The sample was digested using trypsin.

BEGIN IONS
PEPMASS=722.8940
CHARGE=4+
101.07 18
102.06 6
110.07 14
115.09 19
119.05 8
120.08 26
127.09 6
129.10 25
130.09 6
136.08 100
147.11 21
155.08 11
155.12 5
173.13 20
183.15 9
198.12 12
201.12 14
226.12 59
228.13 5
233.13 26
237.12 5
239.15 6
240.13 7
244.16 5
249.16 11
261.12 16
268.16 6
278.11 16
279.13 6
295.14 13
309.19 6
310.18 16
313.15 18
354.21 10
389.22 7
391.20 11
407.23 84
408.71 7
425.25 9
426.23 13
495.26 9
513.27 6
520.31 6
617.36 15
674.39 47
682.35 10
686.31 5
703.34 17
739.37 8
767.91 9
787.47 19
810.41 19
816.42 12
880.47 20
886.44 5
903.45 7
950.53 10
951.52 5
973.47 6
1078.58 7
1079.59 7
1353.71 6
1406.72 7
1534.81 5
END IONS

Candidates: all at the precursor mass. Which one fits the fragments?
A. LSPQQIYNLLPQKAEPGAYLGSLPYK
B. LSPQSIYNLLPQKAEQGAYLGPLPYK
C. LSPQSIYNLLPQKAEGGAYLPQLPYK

Choose B, LSPQSIYNLLPQKAEQGAYLGPLPYK.

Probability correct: 99%
Annotated peaks:
- 147.11: y(1)
- 310.18: y(2)
- 407.23: y(3)
- 520.31: y(4)
- 617.36: y(5)
- 309.19: y(5)(2+)
- 674.39: y(6)
- 787.47: y(7)
- 950.53: y(8)
- 1078.58: y(10)
- 1406.72: y(13)
- 767.91: y(14)(2+)
- 880.47: y(16)(2+)
- 201.12: b(2)
- 426.23: b(4)
- 513.27: b(5)
- 903.45: b(8)
- 129.10: y(1)-H2O
- 130.09: y(1)-NH3
- 389.22: y(3)-H2O
- 495.26: b(5)-H2O
- 886.44: b(8)-NH3
- 173.13: a(2)
- 127.09: int. GP-CO
- 155.08: int. GP
- 198.12: int. PQ-CO
- 226.12: int. PQ
- 228.13: int. NL
- 233.13: int. PY-CO
- 261.12: int. PY
- 268.16: int. LGP
- 278.11: int. YN
- 295.14: int. SPQ-H2O
- 313.15: int. SPQ
- 354.21: int. PQK
- 391.20: int. IYN
- 425.25: int. PQKA
- 682.35: int. PQKAEQ
- 703.34: int. PQSIYN
- 101.07: imm Q
- 102.06: imm E
- 136.08: imm Y
- 1079.59: y(10)+i